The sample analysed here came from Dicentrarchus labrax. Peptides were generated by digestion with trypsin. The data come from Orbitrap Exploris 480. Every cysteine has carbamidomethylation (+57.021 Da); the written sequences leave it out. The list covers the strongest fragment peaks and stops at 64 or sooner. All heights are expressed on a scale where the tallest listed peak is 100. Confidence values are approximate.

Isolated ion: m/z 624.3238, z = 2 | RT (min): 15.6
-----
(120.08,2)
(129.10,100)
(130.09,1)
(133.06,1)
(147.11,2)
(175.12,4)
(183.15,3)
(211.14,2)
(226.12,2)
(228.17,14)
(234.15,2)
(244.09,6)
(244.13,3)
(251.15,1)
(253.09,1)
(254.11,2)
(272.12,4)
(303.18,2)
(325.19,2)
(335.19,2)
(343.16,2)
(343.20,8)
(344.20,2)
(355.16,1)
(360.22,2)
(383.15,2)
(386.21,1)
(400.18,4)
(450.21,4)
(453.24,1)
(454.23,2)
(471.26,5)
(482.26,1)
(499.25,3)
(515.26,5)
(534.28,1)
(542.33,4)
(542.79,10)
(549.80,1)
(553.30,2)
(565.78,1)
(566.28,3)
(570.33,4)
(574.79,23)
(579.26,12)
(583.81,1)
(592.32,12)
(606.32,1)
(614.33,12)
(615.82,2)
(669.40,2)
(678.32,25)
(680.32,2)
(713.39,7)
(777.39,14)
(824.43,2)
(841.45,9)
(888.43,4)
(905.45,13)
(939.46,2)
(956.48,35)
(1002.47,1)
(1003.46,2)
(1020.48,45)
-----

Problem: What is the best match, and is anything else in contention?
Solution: VKDQVVEM[Oxidation]QR
Estimated confidence: 99%

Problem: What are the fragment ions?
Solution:
1020.48  y8
956.48  y8-CH4SO
678.32  y5
574.79  y9²⁺
777.39  y6
228.17  b2
905.45  y7
579.26  y4
592.32  precursor-CH4SO²⁺
614.33  y5-CH4SO
542.79  y9-CH4SO²⁺
841.45  y7-CH4SO
713.39  y6-CH4SO
244.09  DQ internal
471.26  b4
515.26  y4-CH4SO
450.21  y3
570.33  b5
175.12  y1
888.43  y7-NH3
542.33  a5
566.28  y9-NH3²⁺
244.13  KD internal
615.82  precursor-NH3²⁺
343.16  DQV internal
1003.46  y8-NH3
454.23  b4-NH3
303.18  y2
325.19  b3-H2O
211.14  b2-NH3
669.40  b6
553.30  b5-NH3
386.21  y3-CH4SO
565.78  y9-H2O²⁺
1002.47  y8-H2O
453.24  b4-H2O